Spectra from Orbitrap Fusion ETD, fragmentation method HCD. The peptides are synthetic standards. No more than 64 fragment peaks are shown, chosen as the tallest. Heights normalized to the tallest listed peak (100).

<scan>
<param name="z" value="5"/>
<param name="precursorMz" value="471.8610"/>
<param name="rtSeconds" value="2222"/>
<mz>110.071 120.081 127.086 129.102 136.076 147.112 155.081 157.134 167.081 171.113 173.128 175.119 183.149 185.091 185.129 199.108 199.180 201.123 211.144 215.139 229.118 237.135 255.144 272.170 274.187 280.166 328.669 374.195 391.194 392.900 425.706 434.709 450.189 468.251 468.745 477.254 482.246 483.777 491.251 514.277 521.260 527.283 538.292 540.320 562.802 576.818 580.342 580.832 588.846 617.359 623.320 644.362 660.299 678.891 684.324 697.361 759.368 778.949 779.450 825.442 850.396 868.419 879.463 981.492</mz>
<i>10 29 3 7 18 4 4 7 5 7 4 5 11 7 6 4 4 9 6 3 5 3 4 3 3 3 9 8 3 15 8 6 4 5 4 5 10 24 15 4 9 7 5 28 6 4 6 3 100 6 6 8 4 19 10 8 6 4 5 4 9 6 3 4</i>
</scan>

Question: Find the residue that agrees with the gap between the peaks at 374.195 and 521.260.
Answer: Gap: 147.065 | Match: phenylalanine (F) | Residue mass: 147.068

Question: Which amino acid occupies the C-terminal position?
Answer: That is proline (P).

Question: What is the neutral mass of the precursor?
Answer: The calculation (m/z − 1.00728) × 5 returns 2354.269 Da.

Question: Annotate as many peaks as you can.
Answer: 588.846 = y11++, 120.081 = F immonium, 540.320 = y10++, 483.777 = y9++, 678.891 = y13-H2O++, 136.076 = Y immonium, 491.251 = b8++, 392.900 = y11+++, 183.149 = LP-CO internal, 684.324 = b5+, 482.246 = b8-H2O++, 110.071 = H immonium, 201.123 = SL internal, 850.396 = b7-H2O+, 521.260 = b4+, 697.361 = y7+, 374.195 = b3+, 425.706 = b7-H2O++, 185.091 = y2-H2O+, 171.113 = PT-CO internal, 434.709 = b7++, 211.144 = LP internal, 868.419 = b7+, 779.450 = y15-NH3++, 199.108 = PT internal, 981.492 = b8+, 778.949 = y15-H2O++, 173.128 = SL-CO internal, 391.194 = b6++, 237.135 = b2+

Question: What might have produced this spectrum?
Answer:
1) VHHFYPSLPTPLLRPSGRPSP (0.99)

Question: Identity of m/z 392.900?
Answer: m/z 392.900, ion y11+++, the last 11 residues (PLLRPSGRPSP), charge 3+.

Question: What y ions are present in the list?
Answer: y7, y9, y10 and y11.

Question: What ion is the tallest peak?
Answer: The peak at m/z 588.846 comes from y11++, that is, the last 11 residues (PLLRPSGRPSP), charge 2+.

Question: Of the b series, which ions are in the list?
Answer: b2, b3, b4, b5, b6, b7 and b8.